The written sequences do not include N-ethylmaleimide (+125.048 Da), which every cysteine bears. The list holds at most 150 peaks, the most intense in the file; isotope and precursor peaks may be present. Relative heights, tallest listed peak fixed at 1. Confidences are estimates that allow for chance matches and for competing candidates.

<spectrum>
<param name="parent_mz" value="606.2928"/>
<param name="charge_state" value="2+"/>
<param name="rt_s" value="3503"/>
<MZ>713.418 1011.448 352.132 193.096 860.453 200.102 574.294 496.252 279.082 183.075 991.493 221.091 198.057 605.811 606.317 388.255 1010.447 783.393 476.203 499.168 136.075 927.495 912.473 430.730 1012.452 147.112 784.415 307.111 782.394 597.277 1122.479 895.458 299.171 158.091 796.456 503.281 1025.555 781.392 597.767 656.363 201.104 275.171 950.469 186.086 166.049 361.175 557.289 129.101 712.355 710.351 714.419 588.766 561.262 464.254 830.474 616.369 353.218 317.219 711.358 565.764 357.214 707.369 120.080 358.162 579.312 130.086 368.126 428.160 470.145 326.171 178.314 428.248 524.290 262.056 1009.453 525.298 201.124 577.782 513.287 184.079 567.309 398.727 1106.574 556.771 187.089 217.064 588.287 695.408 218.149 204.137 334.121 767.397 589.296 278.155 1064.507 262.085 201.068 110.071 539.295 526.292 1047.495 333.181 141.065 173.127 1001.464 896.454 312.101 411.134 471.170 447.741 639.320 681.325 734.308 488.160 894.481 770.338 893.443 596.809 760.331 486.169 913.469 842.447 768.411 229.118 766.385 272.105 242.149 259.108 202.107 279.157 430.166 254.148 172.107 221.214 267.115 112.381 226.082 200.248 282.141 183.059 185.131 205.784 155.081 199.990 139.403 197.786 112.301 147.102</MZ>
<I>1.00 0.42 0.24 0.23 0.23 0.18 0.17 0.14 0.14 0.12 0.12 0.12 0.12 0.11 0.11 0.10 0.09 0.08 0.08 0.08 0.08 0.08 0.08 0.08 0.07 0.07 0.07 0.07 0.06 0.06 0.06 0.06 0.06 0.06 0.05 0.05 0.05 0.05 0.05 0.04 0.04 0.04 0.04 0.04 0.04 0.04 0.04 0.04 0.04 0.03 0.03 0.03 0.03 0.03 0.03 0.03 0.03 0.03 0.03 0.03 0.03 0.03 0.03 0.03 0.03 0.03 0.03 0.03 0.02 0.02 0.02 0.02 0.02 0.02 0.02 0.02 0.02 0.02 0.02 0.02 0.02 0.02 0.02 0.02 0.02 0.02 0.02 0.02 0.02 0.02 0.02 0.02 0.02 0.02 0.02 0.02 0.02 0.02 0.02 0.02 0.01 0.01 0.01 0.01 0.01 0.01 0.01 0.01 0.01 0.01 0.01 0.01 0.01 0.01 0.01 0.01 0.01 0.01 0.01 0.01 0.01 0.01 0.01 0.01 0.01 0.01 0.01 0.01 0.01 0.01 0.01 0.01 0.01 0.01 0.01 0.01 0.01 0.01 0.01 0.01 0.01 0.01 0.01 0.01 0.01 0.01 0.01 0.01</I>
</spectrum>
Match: GYMM[Oxidation]PLDLGAK
Match probability: 0.99
Mods: oxidation on M4
Molecular formula: C53H86N12O16S2
Error: -1.3 ppm
Bonds covered: 10 of 10
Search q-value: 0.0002
Precursor neutral mass: 1210.571 Da
Assigned peaks:
147.112,y(1)
218.149,y(2)
275.171,y(3)
388.255,y(4)
503.281,y(5)
616.369,y(6)
713.418,y(7)
357.214,y(7)^2+
860.453,y(8)
430.730,y(8)^2+
991.493,y(9)
496.252,y(9)^2+
577.782,y(10)^2+
221.091,b(2)
352.132,b(3)
499.168,b(4)
129.101,y(1)-H2O
130.086,y(1)-NH3
201.124,y(2)-NH3
695.408,y(7)-H2O
796.456,y(8)-CH4SO
842.447,y(8)-H2O
927.495,y(9)-CH4SO
464.254,y(9)-CH4SO^2+
334.121,b(3)-H2O
760.331,b(7)-CH4SO
193.096,a(2)
471.170,a(4)
574.294,p-CH4SO^2+
229.118,internal-LD
242.149,internal-LGA
279.082,internal-MM[Oxidation]
326.171,internal-PLD
567.309,internal-PLDLGA
136.075,imm. Y
714.419,y(7) M+1
Probable second peptide in the scan: AQCAADFVMK (2+), giving b(2) 200.102, y(2) 278.155, b(3) 428.160, y(4) 524.290, y(5) 639.320, y(6) 710.351, y(7) 781.392, y(8) 1009.453

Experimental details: Species in the dataset: Yarrowia lipolytica and Rhodotorula toruloides. Sample details: strain: IFO0880; material: cells; method: label-free data-dependent acquisition, Orbitrap Fusion Lumos. Cleavage enzyme: trypsin. MS/MS fragmentation: HCD.